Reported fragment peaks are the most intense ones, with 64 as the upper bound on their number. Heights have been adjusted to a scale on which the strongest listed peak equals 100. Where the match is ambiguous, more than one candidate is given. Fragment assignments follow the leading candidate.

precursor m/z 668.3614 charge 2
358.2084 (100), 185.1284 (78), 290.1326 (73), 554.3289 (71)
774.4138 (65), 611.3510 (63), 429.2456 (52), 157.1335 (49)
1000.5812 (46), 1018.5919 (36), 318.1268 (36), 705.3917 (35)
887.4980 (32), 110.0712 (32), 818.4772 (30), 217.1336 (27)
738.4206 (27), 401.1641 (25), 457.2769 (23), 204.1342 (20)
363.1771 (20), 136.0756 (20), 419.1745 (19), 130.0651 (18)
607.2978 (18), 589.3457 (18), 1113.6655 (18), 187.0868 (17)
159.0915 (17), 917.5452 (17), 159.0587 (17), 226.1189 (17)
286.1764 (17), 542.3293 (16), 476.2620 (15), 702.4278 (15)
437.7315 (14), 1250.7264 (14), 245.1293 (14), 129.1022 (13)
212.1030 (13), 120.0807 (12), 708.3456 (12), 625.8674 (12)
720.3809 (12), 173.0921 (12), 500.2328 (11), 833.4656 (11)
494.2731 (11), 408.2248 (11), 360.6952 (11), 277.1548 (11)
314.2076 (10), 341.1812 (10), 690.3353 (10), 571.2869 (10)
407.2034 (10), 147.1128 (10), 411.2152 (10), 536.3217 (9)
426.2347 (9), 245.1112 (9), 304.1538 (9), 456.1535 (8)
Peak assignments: 147.1128 y1; 358.2084 y3; 429.2456 y4; 542.3293 y5; 705.3917 y6; 818.4772 y7; 917.5452 y8; 1018.5919 y9; 318.1268 b2; 419.1745 b3; 129.1022 y1-H2O; 341.1812 y3-NH3; 1000.5812 y9-H2O; 401.1641 b3-H2O; 500.2328 b4-H2O; 290.1326 a2; 314.2076 internal TVI; 136.0756 imm Y; 159.0915 imm W
Peptide: MWTVIYIAPNK
Probability: 99%
Mods: none
Calculated monoisotopic mass: 1334.7057 Da
Matched intensity: 38%
Backbone bonds with an ion: 8 of 10
Protein: Glutamate decarboxylase (GQ588_09255, A0A857DIP3)
Precursor neutral mass: 1334.708 Da
Order not fixed by the main ion series: M1-W2, P9-N10
Apparently also in the isolation window: LATPFPQHILIYGPPGVGK (3+), giving 185.1284 b2; 204.1342 y2; 286.1764 b3; 457.2769 y5; 554.3289 y6; 611.3510 y7; 774.4138 y8; 887.4980 y9; 1113.6655 y11; 1250.7264 y12

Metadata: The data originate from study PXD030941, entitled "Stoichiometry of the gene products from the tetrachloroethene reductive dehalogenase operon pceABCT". Species sampled: Dehalobacter restrictus. The proteins had been digested by trypsin. Mass spectrometer Orbitrap Exploris 480, fragmentation HCD.